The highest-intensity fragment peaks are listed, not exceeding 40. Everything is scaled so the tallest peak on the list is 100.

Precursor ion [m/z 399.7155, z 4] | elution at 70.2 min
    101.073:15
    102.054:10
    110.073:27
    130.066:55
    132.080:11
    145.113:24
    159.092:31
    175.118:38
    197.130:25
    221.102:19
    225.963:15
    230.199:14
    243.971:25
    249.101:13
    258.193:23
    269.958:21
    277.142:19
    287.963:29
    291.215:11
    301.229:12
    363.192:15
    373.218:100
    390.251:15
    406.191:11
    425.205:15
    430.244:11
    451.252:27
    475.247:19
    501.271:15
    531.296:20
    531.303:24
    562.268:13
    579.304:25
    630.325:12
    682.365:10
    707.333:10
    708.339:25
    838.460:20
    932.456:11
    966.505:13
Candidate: [iTRAQ4plex]-LDWAQLEQHRR - confident, 99%
Modifications: an iTRAQ 4-plex tag on the N-terminus
Theoretical neutral mass: 1594.8450 Da
Mass error: -7.6 ppm
Matched intensity: 50%
Backbone bonds with an ion: 6 of 10
Residues whose order the peaks leave open: W3-A4, E7-R10
Matched peaks:
175.118 → y1
363.192 → y5 2+
838.460 → y6
966.505 → y7
258.193 → b1
373.218 → b2
630.325 → b4
451.252 → y3-NH3
579.304 → y4-NH3
708.339 → y5-NH3
475.247 → y7-NH3 2+
230.199 → a1
531.303 → a3
102.054 → E immonium
110.073 → H immonium
159.092 → W immonium

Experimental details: Sampled organism(s): Acidithiobacillus ferrooxidans ATCC 53993. Conditions of this sample: strain: ATCC 53993; material: cells; itraq mix: control (114), adapted to 100 mM CdSO4 (115), 60 min shock in 75 mM CdSO4 (116). The proteins had been digested by trypsin. The instrument was TripleTOF 5600.